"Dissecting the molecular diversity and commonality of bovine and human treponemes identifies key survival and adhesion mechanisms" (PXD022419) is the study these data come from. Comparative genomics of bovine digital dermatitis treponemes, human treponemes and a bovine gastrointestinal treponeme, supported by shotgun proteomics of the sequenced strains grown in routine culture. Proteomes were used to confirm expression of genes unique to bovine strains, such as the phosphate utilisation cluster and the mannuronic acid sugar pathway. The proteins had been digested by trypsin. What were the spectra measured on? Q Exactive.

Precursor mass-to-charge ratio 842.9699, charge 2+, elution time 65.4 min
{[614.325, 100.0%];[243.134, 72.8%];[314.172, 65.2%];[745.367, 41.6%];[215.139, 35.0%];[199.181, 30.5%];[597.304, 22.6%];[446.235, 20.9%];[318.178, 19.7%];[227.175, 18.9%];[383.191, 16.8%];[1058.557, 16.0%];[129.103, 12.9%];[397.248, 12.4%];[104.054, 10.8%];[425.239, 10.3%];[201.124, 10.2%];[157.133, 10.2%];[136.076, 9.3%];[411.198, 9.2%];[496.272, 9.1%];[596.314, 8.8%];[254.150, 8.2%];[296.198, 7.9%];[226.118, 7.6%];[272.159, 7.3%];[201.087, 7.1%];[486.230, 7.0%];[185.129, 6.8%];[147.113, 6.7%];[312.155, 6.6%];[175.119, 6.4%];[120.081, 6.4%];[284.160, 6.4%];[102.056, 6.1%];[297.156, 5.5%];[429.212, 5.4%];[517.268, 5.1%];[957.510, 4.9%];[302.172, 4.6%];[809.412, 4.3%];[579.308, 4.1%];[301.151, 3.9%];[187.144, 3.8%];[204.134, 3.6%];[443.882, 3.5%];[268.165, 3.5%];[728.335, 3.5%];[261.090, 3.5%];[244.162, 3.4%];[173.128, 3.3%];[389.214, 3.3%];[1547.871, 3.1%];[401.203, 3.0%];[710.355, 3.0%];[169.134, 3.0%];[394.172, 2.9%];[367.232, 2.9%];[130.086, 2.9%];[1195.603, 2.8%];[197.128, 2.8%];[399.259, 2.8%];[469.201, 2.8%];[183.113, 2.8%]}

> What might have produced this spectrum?
LEALSITIVMPAGANGK
Posterior probability: 0.95

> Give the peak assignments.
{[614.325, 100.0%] y7;[243.134, 72.8%] b2;[314.172, 65.2%] b3;[745.367, 41.6%] y8;[215.139, 35.0%] a2;[199.181, 30.5%] n/a;[597.304, 22.6%] y7-NH3;[446.235, 20.9%] y5;[318.178, 19.7%] y3;[227.175, 18.9%] n/a;[383.191, 16.8%] n/a;[1058.557, 16.0%] y11;[129.103, 12.9%] y1-H2O;[397.248, 12.4%] n/a;[104.054, 10.8%] Imm-M;[425.239, 10.3%] n/a;[201.124, 10.2%] int. LS;[157.133, 10.2%] int. AL-CO;[136.076, 9.3%] n/a;[411.198, 9.2%] int. PAGAN;[496.272, 9.1%] b5-H2O;[596.314, 8.8%] n/a;[254.150, 8.2%] int. ALS-H2O;[296.198, 7.9%] n/a;[226.118, 7.6%] int. PAG;[272.159, 7.3%] int. ALS;[201.087, 7.1%] int. EA;[486.230, 7.0%] n/a;[185.129, 6.8%] int. AL;[147.113, 6.7%] y1;[312.155, 6.6%] n/a;[175.119, 6.4%] n/a;[120.081, 6.4%] n/a;[284.160, 6.4%] int. SIT-H2O;[102.056, 6.1%] Imm-E;[297.156, 5.5%] int. PAGA;[429.212, 5.4%] y5-NH3;[517.268, 5.1%] y6;[957.510, 4.9%] y10;[302.172, 4.6%] int. SIT;[809.412, 4.3%] n/a;[579.308, 4.1%] n/a;[301.151, 3.9%] y3-NH3;[187.144, 3.8%] n/a;[204.134, 3.6%] y2;[443.882, 3.5%] n/a;[268.165, 3.5%] n/a;[728.335, 3.5%] y8-NH3;[261.090, 3.5%] n/a;[244.162, 3.4%] n/a;[173.128, 3.3%] int. LS-CO;[389.214, 3.3%] y4;[1547.871, 3.1%] n/a;[401.203, 3.0%] int. EALS;[710.355, 3.0%] n/a;[169.134, 3.0%] n/a;[394.172, 2.9%] n/a;[367.232, 2.9%] n/a;[130.086, 2.9%] y1-NH3;[1195.603, 2.8%] n/a;[197.128, 2.8%] n/a;[399.259, 2.8%] n/a;[469.201, 2.8%] n/a;[183.113, 2.8%] int. LS-H2O}

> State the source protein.
Large ribosomal subunit protein bL9 (rplI, A0A0B7GV99, Treponema phagedenis), residues 72 to 88.

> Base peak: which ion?
The ion at m/z 614.325 is y7, corresponding to the last 7 residues (PAGANGK), charge 1+.

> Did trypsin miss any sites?
None present.